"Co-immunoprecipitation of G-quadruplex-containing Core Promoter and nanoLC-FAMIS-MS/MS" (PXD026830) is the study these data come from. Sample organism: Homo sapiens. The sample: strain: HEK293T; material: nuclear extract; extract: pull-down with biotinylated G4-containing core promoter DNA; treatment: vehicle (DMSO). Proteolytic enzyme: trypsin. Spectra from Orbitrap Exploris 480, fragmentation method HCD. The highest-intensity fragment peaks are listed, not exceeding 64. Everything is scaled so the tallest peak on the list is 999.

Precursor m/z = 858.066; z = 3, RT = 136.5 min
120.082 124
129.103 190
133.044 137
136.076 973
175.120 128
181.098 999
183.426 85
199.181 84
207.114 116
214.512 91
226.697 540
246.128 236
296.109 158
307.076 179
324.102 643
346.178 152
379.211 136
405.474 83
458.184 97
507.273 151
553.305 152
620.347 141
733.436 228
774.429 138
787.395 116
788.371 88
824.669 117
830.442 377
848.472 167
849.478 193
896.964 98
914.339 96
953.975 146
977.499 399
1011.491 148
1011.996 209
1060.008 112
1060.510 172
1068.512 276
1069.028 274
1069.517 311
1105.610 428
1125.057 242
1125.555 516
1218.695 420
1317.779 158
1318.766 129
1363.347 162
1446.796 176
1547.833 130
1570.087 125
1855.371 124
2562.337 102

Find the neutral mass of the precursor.
Multiplying (m/z − 1.00728) by 3 gives a neutral mass of 2571.176 Da.

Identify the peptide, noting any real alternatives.
- YC[Carbamidomethyl]LNDDDETEVLKEDIIQGFR	almost certain

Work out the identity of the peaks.
120.082 imm(F) | 133.044 imm(C(cam)) | 136.076 imm(Y) | 175.120 y1 | 296.109 a2 | 324.102 b2 | 379.211 y3 | 507.273 y4 | 553.305 y9^2+ | 620.347 y5 | 733.436 y6 | 774.429 y13^2+ | 830.442 y7-18 | 848.472 y7 | 953.975 y16^2+ | 977.499 y8 | 1011.491 y17^2+ | 1011.996 y17^2+ isotope | 1060.008 y18-17^2+ | 1060.510 y18-17^2+ isotope | 1068.512 y18^2+ | 1105.610 y9 | 1125.057 y19^2+ | 1125.555 y19^2+ isotope | 1218.695 y10 | 1317.779 y11 | 1446.796 y12 | 1547.833 y13

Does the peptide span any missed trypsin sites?
1 left uncut: after K13.

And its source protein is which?
X-ray repair cross-complementing protein 5 (XRCC5, P13010), residues 295 to 315.

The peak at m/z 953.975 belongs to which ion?
m/z 953.975 is y16^2+: the last 16 residues (DDETEVLKEDIIQGFR), charge 2+.

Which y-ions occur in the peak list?
y1, y3, y4, y5, y6, y7, y8, y9, y10, y11, y12, y13, y16, y17, y18 and y19.